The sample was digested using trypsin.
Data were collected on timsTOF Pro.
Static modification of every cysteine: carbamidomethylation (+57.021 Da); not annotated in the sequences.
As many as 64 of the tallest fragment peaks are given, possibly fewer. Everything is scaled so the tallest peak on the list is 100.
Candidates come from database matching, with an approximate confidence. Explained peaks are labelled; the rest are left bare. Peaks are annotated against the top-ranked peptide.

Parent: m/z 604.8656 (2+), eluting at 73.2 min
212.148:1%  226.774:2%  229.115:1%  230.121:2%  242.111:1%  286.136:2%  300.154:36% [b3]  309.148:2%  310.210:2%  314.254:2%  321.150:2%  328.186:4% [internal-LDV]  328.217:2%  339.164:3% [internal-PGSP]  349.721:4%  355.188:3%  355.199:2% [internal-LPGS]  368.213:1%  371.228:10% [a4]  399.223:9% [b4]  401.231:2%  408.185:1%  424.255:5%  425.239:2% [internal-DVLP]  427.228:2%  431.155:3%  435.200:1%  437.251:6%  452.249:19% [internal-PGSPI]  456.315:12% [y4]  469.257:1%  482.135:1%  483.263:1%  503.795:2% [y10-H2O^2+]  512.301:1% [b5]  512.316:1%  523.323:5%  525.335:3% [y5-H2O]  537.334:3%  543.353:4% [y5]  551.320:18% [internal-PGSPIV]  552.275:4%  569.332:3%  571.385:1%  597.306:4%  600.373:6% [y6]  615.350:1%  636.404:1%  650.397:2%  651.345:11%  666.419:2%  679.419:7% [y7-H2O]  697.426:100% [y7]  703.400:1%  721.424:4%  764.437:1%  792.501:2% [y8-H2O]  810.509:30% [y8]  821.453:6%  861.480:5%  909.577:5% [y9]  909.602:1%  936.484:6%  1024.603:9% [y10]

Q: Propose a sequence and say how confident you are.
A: ALDVLPGSPIVK (confident)

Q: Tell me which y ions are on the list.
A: y4, y5, y6, y7, y8, y9 and y10.

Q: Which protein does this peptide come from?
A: Serine palmitoyltransferase 1 (lcb1, O59682), residues 25 to 36.